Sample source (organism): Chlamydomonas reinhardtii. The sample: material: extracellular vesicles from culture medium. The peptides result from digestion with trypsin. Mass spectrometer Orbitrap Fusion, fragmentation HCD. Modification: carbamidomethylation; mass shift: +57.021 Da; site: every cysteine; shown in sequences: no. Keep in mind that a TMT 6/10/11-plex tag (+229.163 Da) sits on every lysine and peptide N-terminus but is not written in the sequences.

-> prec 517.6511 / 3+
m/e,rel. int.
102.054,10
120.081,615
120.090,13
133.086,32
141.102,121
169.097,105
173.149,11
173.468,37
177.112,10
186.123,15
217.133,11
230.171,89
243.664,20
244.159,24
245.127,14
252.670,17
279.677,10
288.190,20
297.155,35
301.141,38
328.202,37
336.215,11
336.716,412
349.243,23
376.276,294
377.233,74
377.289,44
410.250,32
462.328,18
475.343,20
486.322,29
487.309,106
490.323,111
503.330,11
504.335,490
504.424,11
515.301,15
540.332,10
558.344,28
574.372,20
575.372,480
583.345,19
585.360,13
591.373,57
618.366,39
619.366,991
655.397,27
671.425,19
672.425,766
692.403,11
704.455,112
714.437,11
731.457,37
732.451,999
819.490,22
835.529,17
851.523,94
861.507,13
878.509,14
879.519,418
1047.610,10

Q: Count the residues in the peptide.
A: Number of residues: 9.

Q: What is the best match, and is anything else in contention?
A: FIEIFPAQK
Confidence: very high, 99%
Not ruled out: none

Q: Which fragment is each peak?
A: y1+ 376.276 | y2+ 504.335 | y2++ 252.670 | y3+ 575.372 | y3++ 288.190 | y4+ 672.425 | y4++ 336.716 | y5+ 819.490 | y5++ 410.250 | b2+ 490.323 | b3+ 619.366 | b4+ 732.451 | b5+ 879.519 | b7+ 1047.610 | y2-H2O+ 486.322 | y2-NH3+ 487.309 | y2-NH3++ 244.159 | y3-NH3+ 558.344 | y3-NH3++ 279.677 | y4-NH3+ 655.397 | y4-NH3++ 328.202 | b4-H2O+ 714.437 | b5-H2O+ 861.507 | a1+ 349.243 | a2+ 462.328 | a3+ 591.373 | a4+ 704.455 | a5+ 851.523 | int(PA-CO) 141.102 | int(PA) 169.097 | int(FP-CO) 217.133 | int(FP) 245.127 | int(PAQ) 297.155 | Imm-E 102.054 | Imm-F 120.081 | cleaved tag 230.171

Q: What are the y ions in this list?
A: y1, y2, y3, y4 and y5.

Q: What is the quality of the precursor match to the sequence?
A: Taking 517.6497 as the calculated m/z, the error equals +2.6 ppm.